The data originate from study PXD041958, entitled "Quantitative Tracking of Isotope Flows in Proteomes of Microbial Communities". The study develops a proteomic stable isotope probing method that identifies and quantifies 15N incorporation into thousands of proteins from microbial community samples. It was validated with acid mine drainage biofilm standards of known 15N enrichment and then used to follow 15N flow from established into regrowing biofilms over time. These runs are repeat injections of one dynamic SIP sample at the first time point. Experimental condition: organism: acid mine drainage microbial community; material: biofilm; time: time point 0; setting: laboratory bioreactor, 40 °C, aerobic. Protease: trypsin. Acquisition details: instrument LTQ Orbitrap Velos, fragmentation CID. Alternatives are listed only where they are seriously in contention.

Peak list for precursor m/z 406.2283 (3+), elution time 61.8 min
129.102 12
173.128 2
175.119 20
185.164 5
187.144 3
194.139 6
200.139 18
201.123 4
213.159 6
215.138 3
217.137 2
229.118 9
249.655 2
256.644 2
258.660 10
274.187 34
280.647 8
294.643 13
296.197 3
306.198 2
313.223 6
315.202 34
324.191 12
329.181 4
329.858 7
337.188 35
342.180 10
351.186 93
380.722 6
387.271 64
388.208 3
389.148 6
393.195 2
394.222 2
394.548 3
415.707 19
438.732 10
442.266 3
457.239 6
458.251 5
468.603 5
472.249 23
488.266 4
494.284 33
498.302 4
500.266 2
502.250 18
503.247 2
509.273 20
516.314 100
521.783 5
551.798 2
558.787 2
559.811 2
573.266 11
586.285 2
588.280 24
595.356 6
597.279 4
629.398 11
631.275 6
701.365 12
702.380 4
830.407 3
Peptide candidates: {"AKAGEMLELVR": 0.99}
Mods: none; Calculated mass: 1215.6645 Da; Bond coverage: 7 of 10; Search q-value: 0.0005; Residues the ladder does not order: A1-K2, A3-E5
Ion assignments: y1 = 175.12, int(LV-CO) = 185.16, y3++ = 194.14, b2 = 200.14, int(LV) = 213.16, y4-H2O++ = 249.66, y4++ = 258.66, y2 = 274.19, b6++ = 294.64, y5-H2O++ = 306.20, y5++ = 315.20, b7-H2O++ = 342.18, b7++ = 351.19, y6++ = 380.72, y3 = 387.27, int(AGEM) = 389.15, b8++ = 415.71, b5 = 457.24, b9++ = 472.25, y4-H2O = 498.30, y9-H2O++ = 500.27, y9++ = 509.27, y4 = 516.31, b10++ = 521.78, b6 = 588.28, y5 = 629.40, b7 = 701.37, b8 = 830.41